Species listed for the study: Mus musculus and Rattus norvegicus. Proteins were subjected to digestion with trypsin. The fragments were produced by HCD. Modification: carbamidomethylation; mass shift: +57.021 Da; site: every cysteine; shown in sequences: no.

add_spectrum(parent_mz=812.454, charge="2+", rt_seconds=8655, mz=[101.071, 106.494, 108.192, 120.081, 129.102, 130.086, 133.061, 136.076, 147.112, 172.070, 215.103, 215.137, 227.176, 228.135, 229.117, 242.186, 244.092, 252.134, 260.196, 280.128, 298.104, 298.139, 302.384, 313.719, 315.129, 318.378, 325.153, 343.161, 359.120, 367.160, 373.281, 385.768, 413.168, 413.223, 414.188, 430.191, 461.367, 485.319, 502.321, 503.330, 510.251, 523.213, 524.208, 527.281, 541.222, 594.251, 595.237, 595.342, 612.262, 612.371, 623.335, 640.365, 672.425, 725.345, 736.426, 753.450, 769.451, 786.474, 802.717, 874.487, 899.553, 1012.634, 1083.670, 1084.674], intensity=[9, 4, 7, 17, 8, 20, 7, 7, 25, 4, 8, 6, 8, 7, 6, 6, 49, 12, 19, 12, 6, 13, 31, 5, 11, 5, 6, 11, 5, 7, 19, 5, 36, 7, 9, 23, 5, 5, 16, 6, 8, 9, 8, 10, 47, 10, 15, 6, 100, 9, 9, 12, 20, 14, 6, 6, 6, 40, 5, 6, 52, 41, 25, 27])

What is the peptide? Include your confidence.
  [Gln->pyro-Glu]-QSVDQALLNGLELLK, probability 0.99

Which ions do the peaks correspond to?
101.07: immonium Q, 129.10: y1-18, 130.09: y1-17, 147.11: y1, 172.07: internal-NG, 215.10: internal-VD, 227.18: internal-LL, 228.14: internal-LN, 242.19: y2-18, 244.09: internal-DQ, 260.20: y2, 280.13: b3-18, 298.14: b3, 315.13: internal-DQA, 343.16: internal-VDQ, 373.28: y3, 413.17: b4, 430.19: internal-SVDQ, 502.32: y4, 503.33: y4+i, 523.21: b5-18, 541.22: b5, 594.25: b6-18, 595.24: b6-17, 612.26: b6, 672.43: y6, 725.35: b7, 769.45: y7-17, 786.47: y7, 899.55: y8, 1012.63: y9, 1083.67: y10, 1084.67: y10+i

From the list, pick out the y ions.
y1, y2, y3, y4, y6, y7, y8, y9 and y10.